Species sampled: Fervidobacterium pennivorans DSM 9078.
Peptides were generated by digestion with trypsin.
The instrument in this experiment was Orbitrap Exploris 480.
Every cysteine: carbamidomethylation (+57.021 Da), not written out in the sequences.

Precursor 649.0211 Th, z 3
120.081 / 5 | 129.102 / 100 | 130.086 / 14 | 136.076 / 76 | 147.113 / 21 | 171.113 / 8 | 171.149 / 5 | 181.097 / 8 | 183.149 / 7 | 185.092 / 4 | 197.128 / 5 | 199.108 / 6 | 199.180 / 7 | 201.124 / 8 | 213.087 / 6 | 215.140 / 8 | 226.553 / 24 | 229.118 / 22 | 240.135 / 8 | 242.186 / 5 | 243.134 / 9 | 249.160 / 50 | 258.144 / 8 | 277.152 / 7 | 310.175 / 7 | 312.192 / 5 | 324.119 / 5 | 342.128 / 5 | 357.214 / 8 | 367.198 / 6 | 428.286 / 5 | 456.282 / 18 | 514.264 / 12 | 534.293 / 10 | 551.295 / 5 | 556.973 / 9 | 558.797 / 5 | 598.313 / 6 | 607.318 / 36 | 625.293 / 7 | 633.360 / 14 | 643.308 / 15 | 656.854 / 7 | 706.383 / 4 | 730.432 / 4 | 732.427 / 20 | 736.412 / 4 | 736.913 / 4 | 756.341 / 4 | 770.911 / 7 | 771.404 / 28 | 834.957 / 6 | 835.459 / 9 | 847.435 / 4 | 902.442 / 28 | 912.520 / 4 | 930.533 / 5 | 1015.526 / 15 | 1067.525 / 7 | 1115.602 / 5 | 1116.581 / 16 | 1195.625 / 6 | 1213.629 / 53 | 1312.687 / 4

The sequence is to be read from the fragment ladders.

A neutral mass of 1944.041 Da follows from the precursor at m/z 649.0211 with charge 3+.

With water plus a proton (19.018) as the starting point, the y ladder from the C-terminus reads:
y1 147.113: +128.095 = K
y2 310.175: +163.062 = Y
y3 367.198: +57.023 = G
y4 514.264: +147.066 = F
y5 643.308: +129.044 = E
y6 771.404: +128.096 = K
y7 902.442: +131.038 = M
y8 1015.526: +113.084 = L/I
y9 1116.581: +101.055 = T
y10 1213.629: +97.048 = P
y11 1312.687: +99.058 = V
Between the last y ion and the whole peptide (MH+): 632.36 = a gap of unknown composition

Start at 1.007 (a proton) and follow the b series from the N-terminus:
b2 277.152: +276.145 = a gap that could be L/I + Y
b4 534.293: +257.141 = a gap that could be E + K, or R + T
b5 633.360: +99.067 = V
b6 732.427: +99.067 = V
b8 930.533: +198.106 = a gap that could be P + T

From these steps alone: <gap 276.145><gap 257.141>VVPTLMKEFGYK. Mass does not tell L from I, so L stands for either.

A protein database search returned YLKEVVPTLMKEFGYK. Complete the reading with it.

276.145 Da is YL, whose residues add up to 276.147.
257.141 Da is KE, whose residues add up to 257.138.
The whole peptide comes to 1944.043 Da, against 1944.041 measured.

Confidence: 0.99
Interpreted peaks: 120.081 = F immonium | 129.102 = y1-H2O | 130.086 = y1-NH3 | 136.076 = Y immonium | 147.113 = y1 | 171.113 = int. PT-CO | 181.097 = int. PT-H2O | 197.128 = int. VP | 199.108 = int. PT | 201.124 = int. EV-CO | 215.140 = int. TL | 229.118 = int. EV | 240.135 = int. KE-H2O | 242.186 = int. LK | 249.160 = a2 | 258.144 = int. KE | 277.152 = b2 | 310.175 = y2 | 312.192 = int. PTL | 357.214 = int. KEV | 367.198 = y3 | 456.282 = int. KEVV | 514.264 = y4 | 534.293 = b4 | 556.973 = y14³⁺ | 558.797 = y9²⁺ | 598.313 = y10-H2O²⁺ | 607.318 = y10²⁺ | 625.293 = y5-H2O | 633.360 = b5 | 643.308 = y5 | 656.854 = y11²⁺ | 706.383 = y12²⁺ | 732.427 = b6 | 770.911 = y13²⁺ | 771.404 = y6 | 834.957 = y14²⁺ | 835.459 = y14²⁺ iso1 | 902.442 = y7 | 912.520 = b8-H2O | 930.533 = b8 | 1015.526 = y8 | 1116.581 = y9 | 1195.625 = y10-H2O | 1213.629 = y10 | 1312.687 = y11